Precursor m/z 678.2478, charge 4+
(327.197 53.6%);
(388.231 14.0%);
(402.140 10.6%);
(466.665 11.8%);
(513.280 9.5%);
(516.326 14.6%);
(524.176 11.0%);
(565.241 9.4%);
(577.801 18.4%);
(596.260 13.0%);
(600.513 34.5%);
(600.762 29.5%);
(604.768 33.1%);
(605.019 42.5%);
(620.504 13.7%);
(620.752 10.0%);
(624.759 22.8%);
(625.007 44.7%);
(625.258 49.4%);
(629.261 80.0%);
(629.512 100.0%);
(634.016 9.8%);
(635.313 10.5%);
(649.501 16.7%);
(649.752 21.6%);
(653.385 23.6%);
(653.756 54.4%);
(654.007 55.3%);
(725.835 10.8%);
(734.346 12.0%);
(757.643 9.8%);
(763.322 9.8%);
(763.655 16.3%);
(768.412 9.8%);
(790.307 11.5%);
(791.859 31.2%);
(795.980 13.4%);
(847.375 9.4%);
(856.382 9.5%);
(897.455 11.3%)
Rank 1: KDDS(+79.97)HS(+79.97)AEDS(+79.97)EDEKEDHKNVR (0.99)
Precursor mass error: -0.3 ppm | Intensity explained: 38% | Residues the ladder does not order: K1-E11, N19-R21
Fragment ions: 327.197 [y5²⁺]; 388.231 [y3]; 402.140 [b7-H3PO4²⁺]; 466.665 [b8-H3PO4²⁺]; 513.280 [y8²⁺]; 516.326 [y4]; 524.176 [b9-H3PO4²⁺]; 565.241 [b5-H3PO4]; 577.801 [y9²⁺]; 635.313 [y10²⁺]; 653.385 [y5]; 653.756 [parent-H3PO4⁴⁺]; 654.007 [parent-H3PO4⁴⁺ isotope]; 734.346 [y12-H3PO4²⁺]; 768.412 [y6]; 791.859 [y13-H3PO4²⁺]; 856.382 [y14-H3PO4²⁺]; 897.455 [y7]

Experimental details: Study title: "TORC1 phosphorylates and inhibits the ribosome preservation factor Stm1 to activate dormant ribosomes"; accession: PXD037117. Species in the dataset: Saccharomyces cerevisiae and Homo sapiens. Sample details: extract: phosphopeptides (Fe(III)-IMAC enrichment). Instrument: Orbitrap Fusion Lumos.